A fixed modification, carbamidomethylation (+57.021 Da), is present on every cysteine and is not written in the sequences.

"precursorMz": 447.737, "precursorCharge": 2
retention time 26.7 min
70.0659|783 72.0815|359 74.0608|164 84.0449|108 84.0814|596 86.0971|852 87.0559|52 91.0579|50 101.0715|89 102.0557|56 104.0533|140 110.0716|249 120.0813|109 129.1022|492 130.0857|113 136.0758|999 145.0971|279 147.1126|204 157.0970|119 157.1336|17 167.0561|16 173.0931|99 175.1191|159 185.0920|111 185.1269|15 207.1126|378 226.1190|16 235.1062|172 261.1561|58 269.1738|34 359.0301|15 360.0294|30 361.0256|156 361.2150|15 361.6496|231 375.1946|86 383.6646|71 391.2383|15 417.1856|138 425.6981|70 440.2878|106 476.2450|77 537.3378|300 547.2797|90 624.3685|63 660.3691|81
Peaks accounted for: 136.0758 [immonium Y] | 86.0971 [immonium L/I] | 84.0814 [immonium K-NH3] | 129.1022 [y1-H2O] | 207.1126 [a2] | 147.1126 [y1] | 235.1062 [b2] | 74.0608 [immonium T] | 130.0857 [y1-NH3] | 547.2797 [y5] | 375.1946 [y3] | 660.3691 [y6] | 476.2450 [y4] | 261.1561 [y2] | 87.0559 [immonium N]
Proposed sequence: YAIATNNK
How sure: near certain, 99%
Other contenders: none found
Chemical formula: C39H63N11O13
Calculated mass: 893.4607 Da
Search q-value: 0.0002

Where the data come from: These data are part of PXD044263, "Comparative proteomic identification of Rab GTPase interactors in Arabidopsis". The sample was prepared from Arabidopsis thaliana. Experimental condition: strain: Col-0; material: roots; treatment: naphthyl acetic acid; dose: 5 µM; time: 3 days after treatment (17 days growth); medium: 0.3x Murashige and Skoog, 1% sucrose, liquid; extract: anti-GFP co-immunoprecipitation of crosslinked microsomes. The enzyme used for digestion was trypsin. Analysis was carried out on Q Exactive.